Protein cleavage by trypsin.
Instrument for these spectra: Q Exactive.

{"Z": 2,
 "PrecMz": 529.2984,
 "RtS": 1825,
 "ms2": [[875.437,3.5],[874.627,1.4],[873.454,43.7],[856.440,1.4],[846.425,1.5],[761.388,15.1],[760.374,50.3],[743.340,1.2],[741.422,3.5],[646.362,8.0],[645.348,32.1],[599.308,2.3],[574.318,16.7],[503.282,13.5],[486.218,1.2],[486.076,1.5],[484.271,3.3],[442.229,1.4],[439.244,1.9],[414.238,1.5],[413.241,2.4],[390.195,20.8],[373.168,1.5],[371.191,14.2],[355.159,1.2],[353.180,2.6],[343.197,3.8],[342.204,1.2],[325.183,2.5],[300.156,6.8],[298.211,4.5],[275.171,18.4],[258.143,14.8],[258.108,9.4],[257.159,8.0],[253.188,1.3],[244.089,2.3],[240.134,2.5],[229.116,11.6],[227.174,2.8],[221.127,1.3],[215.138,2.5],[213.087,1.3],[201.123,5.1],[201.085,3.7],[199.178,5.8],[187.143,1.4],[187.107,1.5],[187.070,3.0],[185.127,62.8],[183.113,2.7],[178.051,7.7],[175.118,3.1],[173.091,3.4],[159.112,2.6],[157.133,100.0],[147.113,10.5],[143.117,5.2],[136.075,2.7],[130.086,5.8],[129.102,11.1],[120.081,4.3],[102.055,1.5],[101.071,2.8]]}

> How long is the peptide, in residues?
A total of 10 residues.

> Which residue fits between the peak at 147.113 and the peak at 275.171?
The difference is 128.058, which corresponds to glutamine (Q), residue mass 128.059.

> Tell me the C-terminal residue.
K (lysine).

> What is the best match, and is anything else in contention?
ALLDAAIDQK
Confidence: high, 99%
Next best: none found

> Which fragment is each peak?
mz,ion
101.07,immonium Q
129.10,y1-H2O
130.09,y1-NH3
147.11,y1
157.13,a2
185.13,b2
187.07,int(DA)
199.18,int(LL-CO)
201.12,int(LD-CO)
227.17,int(LL)
229.12,int(LD)
244.09,int(DQ)
257.16,y2-H2O
258.11,int(DAA)
258.14,y2-NH3
275.17,y2
298.21,b3
300.16,int(LDA)
371.19,int(LDAA)
373.17,y3-NH3
390.20,y3
413.24,b4
484.27,b5
503.28,y4
574.32,y5
645.35,y6
743.34,y7-NH3
760.37,y7
856.44,y8-NH3
873.45,y8